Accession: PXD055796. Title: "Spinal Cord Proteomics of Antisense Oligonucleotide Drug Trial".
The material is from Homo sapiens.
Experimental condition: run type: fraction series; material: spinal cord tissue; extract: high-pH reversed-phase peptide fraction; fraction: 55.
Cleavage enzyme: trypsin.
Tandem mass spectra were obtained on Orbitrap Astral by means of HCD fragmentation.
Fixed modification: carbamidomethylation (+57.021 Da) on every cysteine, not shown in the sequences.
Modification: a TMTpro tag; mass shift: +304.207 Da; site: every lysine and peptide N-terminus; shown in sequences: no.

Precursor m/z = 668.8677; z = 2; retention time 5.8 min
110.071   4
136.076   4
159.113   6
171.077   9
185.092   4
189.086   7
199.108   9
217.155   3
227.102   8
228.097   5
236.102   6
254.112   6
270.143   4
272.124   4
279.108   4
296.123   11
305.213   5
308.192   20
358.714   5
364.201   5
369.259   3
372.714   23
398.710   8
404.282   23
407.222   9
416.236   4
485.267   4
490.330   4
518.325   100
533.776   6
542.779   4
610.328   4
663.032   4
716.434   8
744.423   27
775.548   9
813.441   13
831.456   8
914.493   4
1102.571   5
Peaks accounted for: 171.077 is internal-ST-H2O | 189.086 is internal-ST | 199.108 is internal-PE-CO | 217.155 is y_2 | 227.102 is internal-PE | 305.213 is whole tag | 404.282 is b_1 | 490.330 is a_2 | 518.325 is b_2 | 744.423 is b_4 | 813.441 is b_5-H2O | 831.456 is b_5 | 914.493 is b_6-H2O | 1102.571 is b_8-H2O
Proposed peptide: VNPESTTSVV
Confidence in the match: high
PTMs: only the fixed ones; Molecular formula: C51[13C]7H98N12[15N]2O21; Monoisotopic mass: 1335.7207 Da; Cleavages seen: 5 of 9; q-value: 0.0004; From protein: Exocyst complex component 8 (EXOC8, Q8IYI6); Residues: 716-725; Precursor neutral mass: 1335.721 Da